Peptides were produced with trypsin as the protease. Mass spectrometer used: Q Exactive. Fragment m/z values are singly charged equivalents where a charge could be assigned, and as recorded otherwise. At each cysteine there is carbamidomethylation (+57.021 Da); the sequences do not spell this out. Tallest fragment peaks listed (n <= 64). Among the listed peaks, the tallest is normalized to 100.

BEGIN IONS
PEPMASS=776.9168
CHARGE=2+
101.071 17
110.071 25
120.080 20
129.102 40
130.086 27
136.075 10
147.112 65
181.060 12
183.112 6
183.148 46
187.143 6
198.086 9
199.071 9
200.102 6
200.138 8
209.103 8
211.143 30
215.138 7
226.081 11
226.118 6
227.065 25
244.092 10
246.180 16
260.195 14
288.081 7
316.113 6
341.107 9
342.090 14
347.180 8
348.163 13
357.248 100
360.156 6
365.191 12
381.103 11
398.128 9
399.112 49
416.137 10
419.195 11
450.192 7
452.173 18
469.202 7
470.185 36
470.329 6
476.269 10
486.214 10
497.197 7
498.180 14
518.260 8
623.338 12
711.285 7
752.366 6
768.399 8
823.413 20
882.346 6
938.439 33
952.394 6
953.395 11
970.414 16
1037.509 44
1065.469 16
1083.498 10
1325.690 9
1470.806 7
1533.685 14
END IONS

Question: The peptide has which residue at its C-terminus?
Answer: K, that is, lysine.

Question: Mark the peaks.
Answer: 147.112 is y1 +K, 260.195 is y2 +I, 357.248 is y3 +P, 470.329 is y4 +I, 1325.690 is y13, 365.191 is b3 +QVH, 450.192 is b9++, 970.414 is b10 +A, 1083.498 is b11 +L, 129.102 is y1-H2O, 130.086 is y1-NH3, 347.180 is b3-H2O, 348.163 is b3-NH3, 419.195 is b4-NH3, 882.346 is b9-NH3, 952.394 is b10-H2O, 953.395 is b10-NH3, 101.071 is a1, 200.138 is a2, 768.399 is precursor-NH3++, 110.071 is imm. H

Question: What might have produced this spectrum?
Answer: QVHAM[+15.9949]GGMAALIPIK (fairly confident, 85%) or QVHAMGGM[+15.9949]AALIPIK (doubtful, 15%)

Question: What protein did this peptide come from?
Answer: Malate synthase (DASC09_033180, A0AAV5QMI8, Saccharomycopsis crataegensis), residues 331 to 345.

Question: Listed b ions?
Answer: b3, b9, b10 and b11.

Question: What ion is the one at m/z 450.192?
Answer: You are looking at b9++ at m/z 450.192, which corresponds to the first 9 residues (QVHAMGGMA), charge 2+.

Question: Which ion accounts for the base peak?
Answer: That's y3 at m/z 357.248, in other words the last 3 residues (PIK), charge 1+.